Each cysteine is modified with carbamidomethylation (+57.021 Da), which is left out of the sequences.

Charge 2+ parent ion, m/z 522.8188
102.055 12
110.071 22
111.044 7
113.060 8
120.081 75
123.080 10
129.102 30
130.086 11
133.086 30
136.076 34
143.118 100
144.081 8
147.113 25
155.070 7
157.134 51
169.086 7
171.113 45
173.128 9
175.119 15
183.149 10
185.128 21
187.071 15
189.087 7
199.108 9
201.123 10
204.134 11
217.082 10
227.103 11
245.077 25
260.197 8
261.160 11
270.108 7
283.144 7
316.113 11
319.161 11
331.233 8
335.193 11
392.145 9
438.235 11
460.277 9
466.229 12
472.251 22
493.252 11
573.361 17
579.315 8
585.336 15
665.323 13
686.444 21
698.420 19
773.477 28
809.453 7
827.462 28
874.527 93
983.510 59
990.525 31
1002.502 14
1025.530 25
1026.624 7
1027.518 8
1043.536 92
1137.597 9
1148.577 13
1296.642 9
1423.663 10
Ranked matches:
* AVTSLLEALK (near certain)
Formula: C47H85N11O15 | Theoretical neutral mass: 1043.6227 Da | Precursor error: +0.4 ppm | Intensity explained: 31% | Bonds covered: 8 of 9
Matched peaks:
147.11	y1+
260.20	y2+
331.23	y3+
460.28	y4+
573.36	y5+
686.44	y6+
773.48	y7+
874.53	y8+
171.11	b2+
129.10	y1-H2O+
130.09	y1-NH3+
143.12	a2+
102.06	imm(E)

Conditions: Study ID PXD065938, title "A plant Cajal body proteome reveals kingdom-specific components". This one is from Nicotiana benthamiana. Peptides were generated by digestion with trypsin. Fragment m/z values are singly charged equivalents where a charge could be assigned, and as recorded otherwise.